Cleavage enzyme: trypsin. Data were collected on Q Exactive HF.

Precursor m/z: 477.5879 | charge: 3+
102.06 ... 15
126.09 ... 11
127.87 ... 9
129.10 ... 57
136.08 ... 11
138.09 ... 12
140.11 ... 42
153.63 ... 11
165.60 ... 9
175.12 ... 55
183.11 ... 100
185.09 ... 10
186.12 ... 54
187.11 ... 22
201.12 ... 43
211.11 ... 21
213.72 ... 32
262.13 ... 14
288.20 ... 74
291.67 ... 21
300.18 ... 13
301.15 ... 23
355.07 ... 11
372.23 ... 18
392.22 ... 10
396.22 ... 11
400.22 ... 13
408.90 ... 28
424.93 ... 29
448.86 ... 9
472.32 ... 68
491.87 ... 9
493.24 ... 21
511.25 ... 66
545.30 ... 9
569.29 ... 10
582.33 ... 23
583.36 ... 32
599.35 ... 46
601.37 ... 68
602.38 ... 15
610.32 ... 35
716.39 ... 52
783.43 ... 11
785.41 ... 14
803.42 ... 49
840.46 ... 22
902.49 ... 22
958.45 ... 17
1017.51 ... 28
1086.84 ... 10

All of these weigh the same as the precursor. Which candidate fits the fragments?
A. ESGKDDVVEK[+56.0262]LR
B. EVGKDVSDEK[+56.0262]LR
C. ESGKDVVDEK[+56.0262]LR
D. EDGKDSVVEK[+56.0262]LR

The answer is EVGKDVSDEK[+56.0262]LR, option B.

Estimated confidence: 90%
Interpreted peaks: 102.06 (a1), 175.12 (y1), 186.12 (int GK), 187.11 (int VS), 201.12 (a2), 211.11 (b2-18), 288.20 (y2), 301.15 (int GKD), 396.22 (b4-18), 400.22 (int VGKD), 472.32 (y3), 511.25 (b5-18), 583.36 (y4-18), 601.37 (y4), 610.32 (b6-18), 716.39 (y5), 785.41 (y6-18), 803.42 (y6), 902.49 (y7)